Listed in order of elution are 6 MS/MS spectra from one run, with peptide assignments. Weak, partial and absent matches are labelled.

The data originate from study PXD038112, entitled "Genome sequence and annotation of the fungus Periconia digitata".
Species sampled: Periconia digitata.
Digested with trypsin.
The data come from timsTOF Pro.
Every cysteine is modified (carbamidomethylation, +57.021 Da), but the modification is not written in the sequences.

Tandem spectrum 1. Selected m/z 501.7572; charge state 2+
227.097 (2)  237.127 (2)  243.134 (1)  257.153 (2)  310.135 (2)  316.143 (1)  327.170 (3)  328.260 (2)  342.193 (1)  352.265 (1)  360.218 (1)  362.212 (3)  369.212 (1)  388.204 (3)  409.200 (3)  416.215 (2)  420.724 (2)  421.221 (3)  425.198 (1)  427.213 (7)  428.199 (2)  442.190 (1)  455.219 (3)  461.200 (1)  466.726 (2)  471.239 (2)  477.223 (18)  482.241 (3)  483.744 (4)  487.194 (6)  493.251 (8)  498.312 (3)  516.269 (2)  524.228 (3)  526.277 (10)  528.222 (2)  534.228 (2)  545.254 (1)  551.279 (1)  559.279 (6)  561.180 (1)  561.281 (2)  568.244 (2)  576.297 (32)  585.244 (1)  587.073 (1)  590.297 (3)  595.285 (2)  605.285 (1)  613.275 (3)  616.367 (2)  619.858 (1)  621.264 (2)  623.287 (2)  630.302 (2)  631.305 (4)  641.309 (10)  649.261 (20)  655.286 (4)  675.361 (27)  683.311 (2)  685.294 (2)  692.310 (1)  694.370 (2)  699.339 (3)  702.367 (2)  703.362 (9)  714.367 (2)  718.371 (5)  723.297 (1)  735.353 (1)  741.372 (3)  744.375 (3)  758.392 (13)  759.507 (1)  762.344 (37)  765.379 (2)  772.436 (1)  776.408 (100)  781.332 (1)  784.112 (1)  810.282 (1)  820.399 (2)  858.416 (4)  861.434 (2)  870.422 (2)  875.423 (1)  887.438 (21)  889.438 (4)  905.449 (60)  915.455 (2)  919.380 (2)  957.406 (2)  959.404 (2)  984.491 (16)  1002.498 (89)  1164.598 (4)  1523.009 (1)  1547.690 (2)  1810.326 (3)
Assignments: y4+ 477.223, y5+ +V 576.297, y6+ +V 675.361, y7+ +T 776.408, y8+ +E 905.449, b2+ +PE 227.097, b4+ +TV 427.213, b5+ +V 526.277, b6+ +D 641.309, y7-H2O+ 758.392, y8-H2O+ 887.438, b3-H2O+ 310.135, b4-H2O+ 409.200, b6-H2O+ 623.287, precursor+ 1002.498
Peptide call: PETVVDSQK
ID confidence: 99%
Bonds covered: 6 of 8
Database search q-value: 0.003
Measured neutral mass: 1001.500 Da

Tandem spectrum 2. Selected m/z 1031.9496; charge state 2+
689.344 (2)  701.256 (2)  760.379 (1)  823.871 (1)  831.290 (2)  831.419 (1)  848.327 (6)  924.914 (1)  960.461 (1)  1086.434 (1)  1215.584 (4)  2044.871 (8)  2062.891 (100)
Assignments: y7+ 689.344, y8+ +A 760.379, y9+ +A 831.419, y10+ +E 960.461, y13+ +PSA 1215.584, y17++ 823.871, b8+ 848.327, b8-NH3+ 831.290, precursor+ 2062.891
Peptide call: SEAETSNEPSAEAAASSEAPK
ID confidence: 90%
Bonds covered: 6 of 20
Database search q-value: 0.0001
Measured neutral mass: 2061.885 Da

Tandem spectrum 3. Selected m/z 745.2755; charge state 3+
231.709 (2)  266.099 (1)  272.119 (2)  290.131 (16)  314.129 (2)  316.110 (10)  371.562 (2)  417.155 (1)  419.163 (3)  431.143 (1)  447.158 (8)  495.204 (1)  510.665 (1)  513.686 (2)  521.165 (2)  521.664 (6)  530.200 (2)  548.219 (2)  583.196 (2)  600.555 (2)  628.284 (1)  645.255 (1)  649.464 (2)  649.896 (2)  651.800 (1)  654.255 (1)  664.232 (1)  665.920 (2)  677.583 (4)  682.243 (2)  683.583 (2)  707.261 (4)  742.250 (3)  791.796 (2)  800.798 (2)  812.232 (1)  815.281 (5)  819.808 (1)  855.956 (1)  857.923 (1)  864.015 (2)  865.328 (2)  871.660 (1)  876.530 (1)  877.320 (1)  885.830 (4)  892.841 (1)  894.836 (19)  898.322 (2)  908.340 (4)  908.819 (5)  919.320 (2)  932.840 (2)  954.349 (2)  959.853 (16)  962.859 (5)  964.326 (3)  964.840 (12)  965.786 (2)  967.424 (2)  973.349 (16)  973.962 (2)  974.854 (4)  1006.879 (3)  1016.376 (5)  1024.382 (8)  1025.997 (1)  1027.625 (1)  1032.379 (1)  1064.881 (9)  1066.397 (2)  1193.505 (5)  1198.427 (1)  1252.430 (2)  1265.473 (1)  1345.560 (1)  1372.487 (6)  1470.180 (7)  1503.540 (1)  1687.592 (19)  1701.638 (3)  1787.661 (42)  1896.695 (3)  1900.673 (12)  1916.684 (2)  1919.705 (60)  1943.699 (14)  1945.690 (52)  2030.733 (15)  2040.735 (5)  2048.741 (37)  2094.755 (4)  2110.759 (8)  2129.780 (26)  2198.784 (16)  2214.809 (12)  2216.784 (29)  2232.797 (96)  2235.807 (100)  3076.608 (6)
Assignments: y3+ +PSS 290.131, y5+ +EE 548.219, y16+ 1787.661, y17++ +M 959.853, y18++ +E 1024.382, b3+ +DAE 316.110, b4+ +M 447.158, b11+ 1193.505, b16++ 908.340, b19++ +EPS 1064.881, y3-H2O+ 272.119, y11-H2O+ 1252.430, y16-NH3++ 885.830, y17-H2O+ 1900.673, y18-NH3+ 2030.733, b5-H2O+ 530.200, b17-NH3++ 964.326, b19-H2O+ 2110.759
Peptide call: DAEMTDAETTKPDEVEEPSS and an iron(III) ion in place of three protons (+52.911 Da), position not fixed by the fragments
ID confidence: 40%
Measured neutral mass: 2232.805 Da

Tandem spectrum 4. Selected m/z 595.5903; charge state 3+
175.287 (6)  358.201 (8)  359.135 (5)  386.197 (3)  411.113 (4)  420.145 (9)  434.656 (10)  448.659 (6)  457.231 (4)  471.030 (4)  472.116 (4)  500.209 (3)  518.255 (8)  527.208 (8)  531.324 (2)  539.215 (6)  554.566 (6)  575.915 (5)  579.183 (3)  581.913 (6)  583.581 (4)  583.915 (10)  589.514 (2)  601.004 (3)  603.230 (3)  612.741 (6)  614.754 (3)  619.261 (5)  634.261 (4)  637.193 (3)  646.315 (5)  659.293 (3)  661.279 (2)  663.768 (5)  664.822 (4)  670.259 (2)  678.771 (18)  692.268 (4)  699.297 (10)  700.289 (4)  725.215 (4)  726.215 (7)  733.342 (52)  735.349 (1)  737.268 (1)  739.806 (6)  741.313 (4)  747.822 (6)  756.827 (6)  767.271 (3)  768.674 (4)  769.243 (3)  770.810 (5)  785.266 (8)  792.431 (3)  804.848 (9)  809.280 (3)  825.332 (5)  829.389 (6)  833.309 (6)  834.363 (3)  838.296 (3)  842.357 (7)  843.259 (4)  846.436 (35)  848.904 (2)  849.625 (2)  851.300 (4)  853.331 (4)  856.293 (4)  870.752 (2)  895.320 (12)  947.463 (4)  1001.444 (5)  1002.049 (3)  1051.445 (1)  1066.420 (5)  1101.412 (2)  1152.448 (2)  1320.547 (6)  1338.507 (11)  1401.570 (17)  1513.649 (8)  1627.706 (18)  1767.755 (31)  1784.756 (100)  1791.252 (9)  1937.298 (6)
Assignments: y5+ 518.255, y6+ +Q 646.315, y7+ +S 733.342, y8+ +I 846.436, y9+ +T 947.463, y13++ 700.289, y14++ +L 756.827, y16++ +GN 842.357, b4+ 386.197, b7+ +GD[Cation:Fe]N 725.215, b8+ +I 838.296, y8-NH3+ 829.389, y14-H2O++ 747.822, y15-H2O++ 804.848, precursor+ 1784.756
Peptide call: TGNLGDNITISQQADGK plus an iron(III) ion in place of three protons (+52.911 Da), site not determined
ID confidence: 90%
Measured neutral mass: 1783.749 Da

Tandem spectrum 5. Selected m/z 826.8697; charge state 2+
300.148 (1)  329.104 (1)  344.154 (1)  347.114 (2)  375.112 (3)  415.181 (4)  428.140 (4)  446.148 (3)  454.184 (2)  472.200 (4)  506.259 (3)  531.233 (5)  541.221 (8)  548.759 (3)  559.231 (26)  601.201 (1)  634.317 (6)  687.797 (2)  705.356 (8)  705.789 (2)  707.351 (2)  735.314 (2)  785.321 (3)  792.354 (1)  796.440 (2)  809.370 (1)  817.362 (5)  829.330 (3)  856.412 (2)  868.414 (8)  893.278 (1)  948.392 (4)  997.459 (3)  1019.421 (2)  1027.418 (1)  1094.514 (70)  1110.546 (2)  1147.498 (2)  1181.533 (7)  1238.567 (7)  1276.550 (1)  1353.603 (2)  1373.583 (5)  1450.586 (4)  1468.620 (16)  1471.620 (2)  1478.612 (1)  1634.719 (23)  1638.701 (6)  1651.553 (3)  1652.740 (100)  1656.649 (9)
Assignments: y4+ 506.259, y5+ +Q 634.317, y6+ +A 705.356, y7+ +Y 868.414, y8+ +E 997.459, y9+ +P 1094.514, y10+ +S 1181.533, y11+ +G 1238.567, y12+ +D 1353.603, y13+ +D 1468.620, b3+ +AID 300.148, b4+ +D 415.181, b5+ +G 472.200, b6+ +S 559.231, b8+ +PE 785.321, b9+ +Y 948.392, b10+ +A 1019.421, b11+ +Q 1147.498, b12+ +E 1276.550, y13-H2O+ 1450.586, b5-H2O+ 454.184, b6-H2O+ 541.221, precursor+ 1652.740, DDGS internal 375.112
Peptide call: AIDDGSPEYAQEVMK
ID confidence: 99%
Bonds covered: 11 of 14
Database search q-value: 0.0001
Measured neutral mass: 1651.725 Da

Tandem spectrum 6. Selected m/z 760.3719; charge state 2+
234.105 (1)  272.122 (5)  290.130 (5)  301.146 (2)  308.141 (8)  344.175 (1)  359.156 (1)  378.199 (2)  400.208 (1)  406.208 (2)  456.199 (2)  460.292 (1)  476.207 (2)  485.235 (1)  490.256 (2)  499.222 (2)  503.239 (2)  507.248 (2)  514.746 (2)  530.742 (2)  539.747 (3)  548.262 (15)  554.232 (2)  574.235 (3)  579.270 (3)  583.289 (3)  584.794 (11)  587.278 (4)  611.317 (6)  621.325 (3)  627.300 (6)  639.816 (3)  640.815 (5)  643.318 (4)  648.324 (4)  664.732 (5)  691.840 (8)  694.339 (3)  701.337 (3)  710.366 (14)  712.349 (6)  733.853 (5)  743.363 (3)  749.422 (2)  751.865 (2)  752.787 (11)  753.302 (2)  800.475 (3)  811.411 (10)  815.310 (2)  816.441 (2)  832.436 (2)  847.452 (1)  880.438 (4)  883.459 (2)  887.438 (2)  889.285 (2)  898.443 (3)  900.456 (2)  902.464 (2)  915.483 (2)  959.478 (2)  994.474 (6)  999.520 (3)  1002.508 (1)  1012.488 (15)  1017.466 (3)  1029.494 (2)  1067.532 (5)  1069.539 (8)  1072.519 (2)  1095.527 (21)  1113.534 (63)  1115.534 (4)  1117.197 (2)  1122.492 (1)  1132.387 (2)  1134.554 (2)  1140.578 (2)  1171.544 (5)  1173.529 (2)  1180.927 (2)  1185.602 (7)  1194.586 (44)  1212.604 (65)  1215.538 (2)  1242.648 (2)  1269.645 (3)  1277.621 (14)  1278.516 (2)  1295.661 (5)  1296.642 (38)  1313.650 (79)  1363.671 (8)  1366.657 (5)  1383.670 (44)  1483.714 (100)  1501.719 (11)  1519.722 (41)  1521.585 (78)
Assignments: y3+ +TST 308.141, b7+ 710.366, b8+ +T 811.411, b9+ +S 898.443, b10+ +N 1012.488, b11+ +T 1113.534, b12+ +V 1212.604, b13+ +T 1313.650, y3-H2O+ 290.130, b6-H2O+ 579.270, b9-H2O+ 880.438, b10-H2O+ 994.474, b11-H2O+ 1095.527, b12-H2O+ 1194.586, precursor-NH3++ 751.865
Peptide call: VPDPSTLTSNTVTST
ID confidence: 99%
Bonds covered: 7 of 14
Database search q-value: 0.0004
Measured neutral mass: 1518.729 Da